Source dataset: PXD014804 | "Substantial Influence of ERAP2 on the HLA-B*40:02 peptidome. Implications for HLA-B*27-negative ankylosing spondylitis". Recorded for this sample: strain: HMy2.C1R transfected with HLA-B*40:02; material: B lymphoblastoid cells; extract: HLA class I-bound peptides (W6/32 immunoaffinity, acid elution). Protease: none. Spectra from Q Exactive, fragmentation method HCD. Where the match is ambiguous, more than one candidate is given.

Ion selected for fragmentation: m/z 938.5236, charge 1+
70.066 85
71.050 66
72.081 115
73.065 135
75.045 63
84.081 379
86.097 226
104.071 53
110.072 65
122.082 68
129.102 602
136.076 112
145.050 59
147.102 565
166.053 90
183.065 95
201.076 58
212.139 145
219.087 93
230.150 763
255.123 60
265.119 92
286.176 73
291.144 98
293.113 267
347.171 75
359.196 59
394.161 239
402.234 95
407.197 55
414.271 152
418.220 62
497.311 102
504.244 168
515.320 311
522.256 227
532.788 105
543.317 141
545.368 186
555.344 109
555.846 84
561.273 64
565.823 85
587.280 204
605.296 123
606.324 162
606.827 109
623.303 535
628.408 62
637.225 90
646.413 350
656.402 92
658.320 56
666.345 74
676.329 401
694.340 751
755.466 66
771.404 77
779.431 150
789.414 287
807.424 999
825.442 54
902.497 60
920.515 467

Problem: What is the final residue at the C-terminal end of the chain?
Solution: Leucine or isoleucine (L/I).

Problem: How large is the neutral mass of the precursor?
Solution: In daltons, 937.516, from (m/z − 1.00728) × 1.

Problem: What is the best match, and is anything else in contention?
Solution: YETKTALL
Confidence: 99%

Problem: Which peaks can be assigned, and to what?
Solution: {"K-NH3 immonium": 84.081, "L/I immonium": 86.097, "Y immonium": 136.076, "int TK-H2O": 212.139, "int TK": 230.150, "a2": 265.119, "int TAL": 286.176, "b2": 293.113, "int ETK": 359.196, "b3": 394.161, "int TKTA": 402.234, "int KTAL": 414.271, "b4-H2O": 504.244, "b4": 522.256, "y5": 545.368, "b5-H2O": 605.296, "b5": 623.303, "y6-H2O": 628.408, "y6": 646.413, "a6": 666.345, "b6-H2O": 676.329, "b6": 694.340, "a7": 779.431, "b7-H2O": 789.414, "b7": 807.424, "parent-H2O": 920.515}

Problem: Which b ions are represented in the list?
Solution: b2, b3, b4, b5, b6 and b7.

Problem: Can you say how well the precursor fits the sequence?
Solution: Theory gives m/z 938.5193; the error is then +4.6 ppm.

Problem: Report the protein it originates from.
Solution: SUN domain-containing protein 2 (SUN2, Q9UH99), residues 567 to 574.